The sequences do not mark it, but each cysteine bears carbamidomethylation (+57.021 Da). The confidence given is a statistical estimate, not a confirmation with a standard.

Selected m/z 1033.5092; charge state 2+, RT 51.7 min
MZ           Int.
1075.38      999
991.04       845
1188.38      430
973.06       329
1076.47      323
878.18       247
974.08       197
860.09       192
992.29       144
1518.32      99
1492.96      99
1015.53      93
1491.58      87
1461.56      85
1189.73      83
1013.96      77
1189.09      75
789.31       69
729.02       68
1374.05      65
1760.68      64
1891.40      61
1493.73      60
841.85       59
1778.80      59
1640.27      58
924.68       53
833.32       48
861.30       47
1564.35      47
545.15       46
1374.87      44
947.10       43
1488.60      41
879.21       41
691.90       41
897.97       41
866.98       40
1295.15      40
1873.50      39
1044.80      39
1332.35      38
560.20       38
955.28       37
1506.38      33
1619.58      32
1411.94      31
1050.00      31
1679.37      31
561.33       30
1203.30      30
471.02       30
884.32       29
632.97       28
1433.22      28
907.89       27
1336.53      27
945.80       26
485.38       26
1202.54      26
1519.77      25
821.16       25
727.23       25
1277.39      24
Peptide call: AFDLTGSWLPDETMDVIR
How sure: 0.99
Could also be: none
Modified residues: none
Molecular formula: C92H140N22O30S
Calculated mass: 2064.9826 Da
Precursor error: +10.3 ppm
Matched intensity: 57%
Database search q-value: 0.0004
Organism: Trichococcus patagoniensis
Precursor neutral mass: 2065.004 Da
Peak assignments: 632.97 = y5; 860.09 = b8-H2O; 866.98 = y15 2+; 878.18 = b8; 879.21 = b8 13C; 991.04 = b9; 1075.38 = y9; 1076.47 = y9 13C; 1188.38 = y10; 1203.30 = b11; 1332.35 = b12; 1461.56 = y12; 1518.32 = y13; 1564.35 = b14; 1619.58 = y14; 1679.37 = b15; 1760.68 = b16-H2O

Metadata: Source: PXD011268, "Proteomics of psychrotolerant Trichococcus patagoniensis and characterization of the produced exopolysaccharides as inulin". The sample originates from Trichococcus patagoniensis. The sample: strain: DSM 18806T; material: cells; treatment: growth at 30 °C; extract: French press lysate, in-gel tryptic digest; fraction: gel slice b. Proteolysis: trypsin. Mass spectrometer: LTQ Orbitrap. Fragmentation method: CID. Fragment masses are of low resolution, good to about 0.5 m/z.